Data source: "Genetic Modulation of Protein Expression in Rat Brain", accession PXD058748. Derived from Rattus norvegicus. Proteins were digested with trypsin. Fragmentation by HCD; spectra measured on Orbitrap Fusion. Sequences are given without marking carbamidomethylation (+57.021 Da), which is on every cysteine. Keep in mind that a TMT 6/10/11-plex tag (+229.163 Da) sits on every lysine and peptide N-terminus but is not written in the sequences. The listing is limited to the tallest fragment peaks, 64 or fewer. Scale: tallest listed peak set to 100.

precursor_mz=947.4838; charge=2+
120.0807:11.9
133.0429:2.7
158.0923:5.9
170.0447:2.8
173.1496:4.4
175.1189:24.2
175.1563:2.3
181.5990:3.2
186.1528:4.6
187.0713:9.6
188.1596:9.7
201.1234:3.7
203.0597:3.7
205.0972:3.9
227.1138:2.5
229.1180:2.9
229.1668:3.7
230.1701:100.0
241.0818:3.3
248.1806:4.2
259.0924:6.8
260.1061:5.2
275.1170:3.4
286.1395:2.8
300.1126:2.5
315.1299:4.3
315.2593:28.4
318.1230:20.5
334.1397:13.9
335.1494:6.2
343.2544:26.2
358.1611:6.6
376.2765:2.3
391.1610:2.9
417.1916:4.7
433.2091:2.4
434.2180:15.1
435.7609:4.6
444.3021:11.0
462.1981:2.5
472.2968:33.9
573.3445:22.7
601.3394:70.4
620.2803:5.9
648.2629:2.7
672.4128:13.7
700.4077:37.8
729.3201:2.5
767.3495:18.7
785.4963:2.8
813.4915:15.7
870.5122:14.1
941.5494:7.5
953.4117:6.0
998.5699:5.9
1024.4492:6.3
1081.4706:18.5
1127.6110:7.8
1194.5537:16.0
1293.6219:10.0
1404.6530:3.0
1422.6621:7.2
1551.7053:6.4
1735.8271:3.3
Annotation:
immonium F: 120.0807
immonium C(cam): 133.0429
y(1)-17: 158.0923
y(1): 175.1189
GE internal: 187.0713
EV-28 internal: 201.1234
FG internal: 205.0972
EV internal: 229.1180
cleaved tag: 230.1701
EE-18 internal: 241.0818
EE internal: 259.0924
VC internal: 260.1061
GEV internal: 286.1395
GAGE internal: 315.1299
a(1): 315.2593
y(2)-17: 318.1230
GEF internal: 334.1397
y(2): 335.1494
b(1): 343.2544
EEV internal: 358.1611
GEFG internal: 391.1610
y(3)-17: 417.1916
FGEV internal: 433.2091
y(3): 434.2180
a(2): 444.3021
b(2): 472.2968
a(3): 573.3445
b(3): 601.3394
y(5): 620.2803
a(4): 672.4128
b(4): 700.4077
y(6): 767.3495
a(5): 785.4963
b(5): 813.4915
b(6): 870.5122
b(7): 941.5494
y(8): 953.4117
b(8): 998.5699
y(9): 1024.4492
y(10): 1081.4706
b(9): 1127.6110
y(11): 1194.5537
y(12): 1293.6219
y(13)-18: 1404.6530
y(13): 1422.6621
y(14): 1551.7053
Top candidate: IEEVIGAGEFGEVCR
Posterior probability: 0.99
Modifications: only the fixed ones; Elemental formula: C79[13C]4H133N20[15N]O27S; Calculated monoisotopic mass: 1892.9505 Da; Observed mass: 1892.953 Da; Residues whose order the peaks leave open: G11-E12